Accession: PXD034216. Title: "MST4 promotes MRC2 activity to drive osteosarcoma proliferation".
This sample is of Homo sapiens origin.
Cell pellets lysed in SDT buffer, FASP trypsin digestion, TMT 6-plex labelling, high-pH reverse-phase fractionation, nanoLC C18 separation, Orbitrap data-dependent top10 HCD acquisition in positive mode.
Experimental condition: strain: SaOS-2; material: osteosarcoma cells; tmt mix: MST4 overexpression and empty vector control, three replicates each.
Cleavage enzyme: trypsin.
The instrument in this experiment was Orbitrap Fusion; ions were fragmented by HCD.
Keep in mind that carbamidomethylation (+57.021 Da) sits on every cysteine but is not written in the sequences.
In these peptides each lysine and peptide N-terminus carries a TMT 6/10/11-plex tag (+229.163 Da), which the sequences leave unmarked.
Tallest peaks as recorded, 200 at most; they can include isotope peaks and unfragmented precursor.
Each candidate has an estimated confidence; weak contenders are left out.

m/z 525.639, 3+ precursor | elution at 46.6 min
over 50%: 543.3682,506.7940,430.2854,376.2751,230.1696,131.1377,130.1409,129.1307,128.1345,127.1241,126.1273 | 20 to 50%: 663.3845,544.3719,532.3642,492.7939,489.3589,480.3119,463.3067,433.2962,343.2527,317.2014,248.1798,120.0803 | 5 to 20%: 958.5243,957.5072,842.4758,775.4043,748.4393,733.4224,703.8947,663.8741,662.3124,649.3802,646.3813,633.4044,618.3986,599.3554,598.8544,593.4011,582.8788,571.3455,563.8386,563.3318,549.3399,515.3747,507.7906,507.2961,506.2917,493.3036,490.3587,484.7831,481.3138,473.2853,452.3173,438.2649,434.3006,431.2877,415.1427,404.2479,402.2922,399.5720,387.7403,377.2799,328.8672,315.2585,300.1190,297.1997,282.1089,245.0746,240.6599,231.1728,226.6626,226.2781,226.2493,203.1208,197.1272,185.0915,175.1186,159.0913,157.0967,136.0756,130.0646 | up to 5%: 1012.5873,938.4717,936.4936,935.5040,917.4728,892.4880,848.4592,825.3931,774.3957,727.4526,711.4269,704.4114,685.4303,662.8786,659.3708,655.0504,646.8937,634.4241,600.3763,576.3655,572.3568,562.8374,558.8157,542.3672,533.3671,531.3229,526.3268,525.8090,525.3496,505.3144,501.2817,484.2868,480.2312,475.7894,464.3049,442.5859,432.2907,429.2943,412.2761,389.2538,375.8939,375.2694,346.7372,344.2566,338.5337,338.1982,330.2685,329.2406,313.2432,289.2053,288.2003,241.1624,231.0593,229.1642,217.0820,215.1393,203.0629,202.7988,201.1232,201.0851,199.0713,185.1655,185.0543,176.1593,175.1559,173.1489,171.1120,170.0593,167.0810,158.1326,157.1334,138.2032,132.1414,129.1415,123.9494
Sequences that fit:
1. SLLPSDDELK | 99%
Molecular formula: C64[13C]8H121N13[15N]2O23
Monoisotopic mass: 1573.8969 Da
Explained intensity: 51%
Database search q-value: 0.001
Source protein: Peptide-N(4)-(N-acetyl-beta-glucosaminyl)asparagine amidase (NGLY1, Q96IV0)
Residues: 263-272
Taxon: Homo sapiens
Order not shown by the fragments: P4-S5
Peak annotations:
y1: 376.2751
y2: 489.3589
y3: 618.3986
y4: 733.4224
y5: 848.4592
b1: 317.2014
b2: 430.2854
b3: 543.3682
b5: 727.4526
b6: 842.4758
b7: 957.5072
y6-H2O: 917.4728
b2-H2O: 412.2761
a2: 402.2922
a3: 515.3747
int. PSD-H2O: 282.1089
int. PSD: 300.1190
int. PSDD: 415.1427
cleaved tag: 230.1696
tag reporter: 126.1273
tag reporter: 127.1241
tag reporter: 128.1345
tag reporter: 129.1307
tag reporter: 129.1415
tag reporter: 130.1409
tag reporter: 131.1377
tag reporter M+1: 132.1414
cleaved tag M+1: 231.1728
y1 M+1: 377.2799
b2 M+1: 431.2877
b2 M+2: 432.2907
y2 M+1: 490.3587
b3 M+1: 544.3719